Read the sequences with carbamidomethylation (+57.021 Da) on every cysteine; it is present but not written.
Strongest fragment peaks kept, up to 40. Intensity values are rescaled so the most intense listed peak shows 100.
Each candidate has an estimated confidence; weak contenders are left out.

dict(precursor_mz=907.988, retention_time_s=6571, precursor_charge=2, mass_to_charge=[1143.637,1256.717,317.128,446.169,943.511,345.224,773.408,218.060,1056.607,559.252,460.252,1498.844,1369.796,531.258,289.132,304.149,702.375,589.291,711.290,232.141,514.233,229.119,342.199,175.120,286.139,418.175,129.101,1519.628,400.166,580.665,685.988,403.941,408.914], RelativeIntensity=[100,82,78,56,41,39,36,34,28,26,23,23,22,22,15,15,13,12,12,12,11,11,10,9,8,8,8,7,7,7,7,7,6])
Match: CGVEIISLK(+42.01)ALEDLGR
Conf.: secure, 99%
Modified residues: acetylation on K9
Molecular formula: C78H135N21O26S
Matched intensity: 89%
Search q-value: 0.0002
Measured neutral mass: 1813.961 Da
Order taken from the database: C1-G2
Matched peaks:
| m/z | ion |
|---|---|
| 175.120 | y1 |
| 218.060 | b2 |
| 229.119 | internal VE |
| 232.141 | y2 |
| 286.139 | internal GVE |
| 289.132 | a3 |
| 317.128 | b3 |
| 342.199 | internal VEI |
| 345.224 | y3 |
| 418.175 | a4 |
| 446.169 | b4 |
| 460.252 | y4 |
| 531.258 | a5 |
| 559.252 | b5 |
| 589.291 | y5 |
| 702.375 | y6 |
| 773.408 | y7 |
| 943.511 | y8 |
| 1056.607 | y9 |
| 1143.637 | y10 |
| 1256.717 | y11 |
| 1369.796 | y12 |
| 1498.844 | y13 |

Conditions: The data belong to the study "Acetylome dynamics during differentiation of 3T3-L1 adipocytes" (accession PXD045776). The sample is from Mus musculus. The sample: strain: 3T3-L1; material: differentiating adipocyte cells; extract: acetyl-lysine peptide immunoaffinity enrichment. For digestion, trypsin was used. The instrument used was Q Exactive HF.